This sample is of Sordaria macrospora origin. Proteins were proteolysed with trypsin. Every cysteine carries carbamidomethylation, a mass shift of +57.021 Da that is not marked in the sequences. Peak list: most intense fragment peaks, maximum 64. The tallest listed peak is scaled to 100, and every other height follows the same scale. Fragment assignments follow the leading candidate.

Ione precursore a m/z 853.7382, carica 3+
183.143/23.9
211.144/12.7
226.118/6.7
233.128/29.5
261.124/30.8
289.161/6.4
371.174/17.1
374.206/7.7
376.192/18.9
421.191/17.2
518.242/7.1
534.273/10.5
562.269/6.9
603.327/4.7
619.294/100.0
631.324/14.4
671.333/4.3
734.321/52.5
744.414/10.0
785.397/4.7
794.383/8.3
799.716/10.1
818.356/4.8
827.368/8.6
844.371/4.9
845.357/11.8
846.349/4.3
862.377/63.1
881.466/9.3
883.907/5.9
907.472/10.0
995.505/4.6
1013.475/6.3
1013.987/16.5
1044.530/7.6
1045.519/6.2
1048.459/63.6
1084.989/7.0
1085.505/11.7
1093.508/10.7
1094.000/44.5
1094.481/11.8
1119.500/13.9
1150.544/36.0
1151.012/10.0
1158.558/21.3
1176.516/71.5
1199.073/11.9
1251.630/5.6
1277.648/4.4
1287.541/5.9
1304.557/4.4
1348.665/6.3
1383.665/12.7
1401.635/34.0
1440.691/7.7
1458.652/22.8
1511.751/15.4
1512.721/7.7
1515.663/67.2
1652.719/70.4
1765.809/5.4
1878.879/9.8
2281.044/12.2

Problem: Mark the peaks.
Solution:
y2 289.161
y3 376.192
y4 562.269
y5 619.294
y6 734.321
y7 862.377
y8 1048.459
y9 1119.500
y10 1176.516
y11 1304.557
y12 1401.635
y13 1458.652
y14 1515.663
y15 1652.719
y16 1765.809
y17 1878.879
y18++ 1013.475
y19++ 1093.508
b2 261.124
b3 374.206
b6 794.383
b7 907.472
b8 1044.530
b10 1158.558
b12 1383.665
b13 1440.691
b14 1511.751
y7-H2O 844.371
y7-NH3 845.357
y11-NH3 1287.541
y15-NH3++ 818.356
y19-NH3++ 1084.989
y20-H2O 2281.044
a2 233.128
internal PL 211.144
internal PQ 226.118
internal PLC 371.174
internal LCF 421.191
internal PLCF 518.242
internal LCFL 534.273
internal PLCFL 631.324

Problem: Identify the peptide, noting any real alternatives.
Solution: YPLCFLIHGGPQGAWQDGWSNR
Est. probability: 0.99

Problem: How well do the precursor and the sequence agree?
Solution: Calculation gives m/z 853.7377, hence an error of +0.6 ppm.

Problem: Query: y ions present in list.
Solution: y2, y3, y4, y5, y6, y7, y8, y9, y10, y11, y12, y13, y14, y15, y16, y17, y18 and y19.